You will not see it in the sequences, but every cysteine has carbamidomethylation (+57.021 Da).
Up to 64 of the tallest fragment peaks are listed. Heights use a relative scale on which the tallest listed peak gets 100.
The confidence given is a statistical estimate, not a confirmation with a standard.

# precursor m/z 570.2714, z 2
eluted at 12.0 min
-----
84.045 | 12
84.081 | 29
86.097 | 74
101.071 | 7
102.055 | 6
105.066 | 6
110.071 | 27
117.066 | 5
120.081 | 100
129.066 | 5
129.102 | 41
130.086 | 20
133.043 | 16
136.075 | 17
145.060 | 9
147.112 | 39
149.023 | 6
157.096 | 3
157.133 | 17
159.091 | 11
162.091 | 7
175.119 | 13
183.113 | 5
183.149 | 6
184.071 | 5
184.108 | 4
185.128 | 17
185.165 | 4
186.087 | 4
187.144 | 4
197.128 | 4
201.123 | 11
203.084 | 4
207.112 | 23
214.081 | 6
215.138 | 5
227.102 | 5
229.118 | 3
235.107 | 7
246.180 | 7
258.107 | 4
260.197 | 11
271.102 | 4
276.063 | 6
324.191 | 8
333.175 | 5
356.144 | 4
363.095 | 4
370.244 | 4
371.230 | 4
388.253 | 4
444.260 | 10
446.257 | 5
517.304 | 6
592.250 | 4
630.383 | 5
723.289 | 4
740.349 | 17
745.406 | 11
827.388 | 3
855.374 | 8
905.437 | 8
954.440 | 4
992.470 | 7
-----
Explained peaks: 147.112 y1; 260.197 y2; 388.253 y3; 630.383 y5; 745.406 y6; 905.437 y7; 992.470 y8; 235.107 b2; 129.102 y1-H2O; 130.086 y1-NH3; 370.244 y3-H2O; 371.230 y3-NH3; 207.112 a2; 201.123 int DI-CO; 229.118 int DI; 258.107 int EQ; 276.063 int CD; 363.095 int SCD; 84.045 Imm-E-H2O; 84.081 Imm-K-NH3; 86.097 Imm-L/I; 101.071 Imm-Q; 102.055 Imm-E; 120.081 Imm-F; 133.043 Imm-C(cam)
Candidates, best first:
#1 FSCDIEQLK - secure
Modifications: only the fixed ones | Chemical formula: C49H78N12O17S | Precursor error: -4.0 ppm | Bonds covered: 7 of 8 | From protein: SPATS2-like protein (SPATS2L, Q9NUQ6) | Protein's organism: Homo sapiens

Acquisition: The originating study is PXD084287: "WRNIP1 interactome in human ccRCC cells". Origin (species): Homo sapiens. WRNIP1 was immunoprecipitated from human clear cell renal cell carcinoma 786-O cells, treated with the proteasome inhibitor MG132, to identify its binding partners by mass spectrometry. Recorded for this sample: strain: 786-O; material: cell lysate immunoprecipitate; health: clear cell renal cell carcinoma; treatment: MG132; time: 6 h; extract: anti-WRNIP1 immunoprecipitation. The sample was digested using trypsin. Instrument: Q Exactive HF, HCD.